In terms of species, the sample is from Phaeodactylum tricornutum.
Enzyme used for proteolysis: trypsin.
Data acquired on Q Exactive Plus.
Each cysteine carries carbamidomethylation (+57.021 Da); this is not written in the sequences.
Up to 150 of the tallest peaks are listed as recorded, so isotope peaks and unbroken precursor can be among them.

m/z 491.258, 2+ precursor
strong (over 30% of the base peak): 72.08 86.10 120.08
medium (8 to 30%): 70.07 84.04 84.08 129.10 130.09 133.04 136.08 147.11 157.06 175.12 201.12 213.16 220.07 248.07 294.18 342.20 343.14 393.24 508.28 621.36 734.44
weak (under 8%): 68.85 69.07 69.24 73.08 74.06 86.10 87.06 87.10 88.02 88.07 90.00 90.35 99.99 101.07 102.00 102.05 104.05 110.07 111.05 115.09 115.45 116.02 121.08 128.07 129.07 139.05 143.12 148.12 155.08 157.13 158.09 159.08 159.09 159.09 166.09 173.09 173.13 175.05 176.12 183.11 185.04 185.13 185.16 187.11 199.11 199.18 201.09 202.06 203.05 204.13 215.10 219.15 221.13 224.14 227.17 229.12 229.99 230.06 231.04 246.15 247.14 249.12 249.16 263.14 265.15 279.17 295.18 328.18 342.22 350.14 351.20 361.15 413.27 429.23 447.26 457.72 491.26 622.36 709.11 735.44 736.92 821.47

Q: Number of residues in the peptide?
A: Length: 8 residues.

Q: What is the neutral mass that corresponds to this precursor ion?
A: 980.501 Da; that is (m/z − 1.00728) times 2.

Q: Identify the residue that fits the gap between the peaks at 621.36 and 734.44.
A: They sit 113.08 apart, and that matches leucine or isoleucine (L/I) (residue mass 113.08).

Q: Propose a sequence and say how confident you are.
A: CSLLDVFK
Est. probability: 0.99
Other candidates: nothing close

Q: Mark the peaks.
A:
147.11: y1
294.18: y2
393.24: y3
508.28: y4
621.36: y5
734.44: y6
821.47: y7
248.07: b2
361.15: b3
129.10: y1-18
130.09: y1-17
230.06: b2-18
343.14: b3-18
133.04: a1
220.07: a2
173.13: internal SL-28
183.11: internal SL-18
187.11: internal DV-28
199.18: internal LL-28
201.12: internal SL
215.10: internal DV
219.15: internal VF-28
227.17: internal LL
229.12: internal LD
247.14: internal VF
328.18: internal LDV
342.20: internal LLD
429.23: internal SLLD
72.08: imm V
84.08: imm K-17
86.10: imm L/I
120.08: imm F
73.08: imm V isotope
87.10: imm L/I isotope
121.08: imm F isotope
148.12: y1 isotope
295.18: y2 isotope
622.36: y5 isotope
735.44: y6 isotope

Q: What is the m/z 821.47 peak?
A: For m/z 821.47, the assignment is y7: the last 7 residues (SLLDVFK), charge 1+.